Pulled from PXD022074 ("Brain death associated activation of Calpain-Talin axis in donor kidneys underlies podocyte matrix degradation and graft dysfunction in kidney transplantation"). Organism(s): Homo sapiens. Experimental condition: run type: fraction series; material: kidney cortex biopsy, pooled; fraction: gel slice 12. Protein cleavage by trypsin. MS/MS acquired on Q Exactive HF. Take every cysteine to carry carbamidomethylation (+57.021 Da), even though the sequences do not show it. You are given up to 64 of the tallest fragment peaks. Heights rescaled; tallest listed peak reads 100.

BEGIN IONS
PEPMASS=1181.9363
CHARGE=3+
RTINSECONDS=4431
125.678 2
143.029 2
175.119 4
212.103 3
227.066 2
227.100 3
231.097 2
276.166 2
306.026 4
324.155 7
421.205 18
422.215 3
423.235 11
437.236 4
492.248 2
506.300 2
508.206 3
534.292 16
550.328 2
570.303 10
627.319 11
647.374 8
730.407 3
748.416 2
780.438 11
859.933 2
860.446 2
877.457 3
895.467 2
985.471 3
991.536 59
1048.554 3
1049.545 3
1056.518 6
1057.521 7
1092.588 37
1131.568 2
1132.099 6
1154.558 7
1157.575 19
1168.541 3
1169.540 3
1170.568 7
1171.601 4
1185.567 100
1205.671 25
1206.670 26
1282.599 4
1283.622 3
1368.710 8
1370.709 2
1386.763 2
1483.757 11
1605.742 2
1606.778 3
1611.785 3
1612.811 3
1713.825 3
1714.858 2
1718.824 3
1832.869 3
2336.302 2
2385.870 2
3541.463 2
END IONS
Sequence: [Acetyl]-VNSQRPFNAEPPPELLTENYITPNPIFFTR (75%)
Identified fragments: 175.119 = y1; 212.103 = internal-PN; 227.100 = internal-EP; 231.097 = internal-TE; 276.166 = y2; 324.155 = internal-EPP; 421.205 = internal-EPPP; 423.235 = y3; 437.236 = internal-PPEL; 492.248 = internal-NYIT; 508.206 = internal-TENY; 534.292 = internal-PPPEL; 570.303 = y4; 627.319 = b5; 647.374 = internal-PPPELL; 780.438 = y6; 859.933 = b15(2+); 877.457 = y7-NH3; 985.471 = b8; 991.536 = y8; 1056.518 = b9; 1057.521 = b9+i; 1092.588 = y9; 1168.541 = b10-NH3; 1169.540 = b10-NH3+i; 1171.601 = y20-NH3(2+); 1185.567 = b10; 1205.671 = y10; 1206.670 = y10+i; 1282.599 = b11; 1368.710 = y11; 1605.742 = b14; 1611.785 = y13; 1718.824 = b15